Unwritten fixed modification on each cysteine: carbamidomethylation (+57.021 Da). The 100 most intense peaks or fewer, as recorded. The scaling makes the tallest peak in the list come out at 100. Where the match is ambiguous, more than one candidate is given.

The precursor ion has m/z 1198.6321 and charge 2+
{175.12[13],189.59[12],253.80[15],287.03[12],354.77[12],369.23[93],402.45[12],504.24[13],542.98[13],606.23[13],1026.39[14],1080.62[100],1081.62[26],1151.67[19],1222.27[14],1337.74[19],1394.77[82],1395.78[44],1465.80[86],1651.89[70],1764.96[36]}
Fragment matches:
175.12 → y1 +R
369.23 → y3 +PP
1080.62 → y10
1151.67 → y11 +A
1337.74 → y12 +W
1394.77 → y13 +G
1465.80 → y14 +A
1651.89 → y15 +W
1764.96 → y16 +L
1395.78 → y13 13C
Proposed sequence: QFDAGILWAGWAPISAMVIPPR 90%
Mods: none; Calculated mass: 2395.2511 Da; Precursor error: -0.6 ppm; Explained intensity: 78%; Bonds covered: 9 of 21; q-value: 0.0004; From protein: DOMON domain-containing protein (NEMVEDRAFT_v1g93717, A7RU62); Precursor neutral mass: 2395.250 Da

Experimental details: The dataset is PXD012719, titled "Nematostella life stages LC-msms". Organism of origin: Nematostella vectensis. Enzyme used for proteolysis: trypsin. Analysis was carried out on Q Exactive. Fragment m/z values are singly charged equivalents where a charge could be assigned, and as recorded otherwise.